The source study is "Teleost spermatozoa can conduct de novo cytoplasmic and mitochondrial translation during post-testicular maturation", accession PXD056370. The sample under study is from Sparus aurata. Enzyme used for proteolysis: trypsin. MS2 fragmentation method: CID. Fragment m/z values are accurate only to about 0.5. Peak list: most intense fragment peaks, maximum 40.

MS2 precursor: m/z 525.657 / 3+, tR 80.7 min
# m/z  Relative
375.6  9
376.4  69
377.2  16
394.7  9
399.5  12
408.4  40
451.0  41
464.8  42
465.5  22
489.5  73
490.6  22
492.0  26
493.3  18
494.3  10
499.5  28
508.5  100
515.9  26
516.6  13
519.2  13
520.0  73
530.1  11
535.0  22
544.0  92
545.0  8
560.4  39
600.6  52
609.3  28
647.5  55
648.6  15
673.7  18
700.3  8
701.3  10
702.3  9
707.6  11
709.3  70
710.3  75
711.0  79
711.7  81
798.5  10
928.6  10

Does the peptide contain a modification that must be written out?
Yes, it carries a TMT 6/10/11-plex tag on the N-terminus and a TMT 6/10/11-plex tag on K11.

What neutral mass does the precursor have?
First m/z − 1.00728, then × 3: 1573.949 Da.

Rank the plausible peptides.
[TMT6plex]-ERGGVSLSALK[TMT6plex]
Probability: 99%
Competing matches: none close

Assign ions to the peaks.
376.4 = y1, 377.2 = y1 isotope, 399.5 = b6-18^2, 408.4 = b6^2, 464.8 = b7^2, 489.5 = y2, 490.6 = y2 isotope, 499.5 = b8-18^2, 508.5 = b8^2, 520.0 = parent-18^3, 535.0 = b9-18^2, 544.0 = b9^2, 560.4 = y3, 600.6 = b10^2, 609.3 = y10^2, 647.5 = y4, 648.6 = y4 isotope, 928.6 = b7

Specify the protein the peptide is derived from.
Histone H1 (A0A671WRX3), residues 48 to 58; the same sequence is also encoded elsewhere (other genes: 2).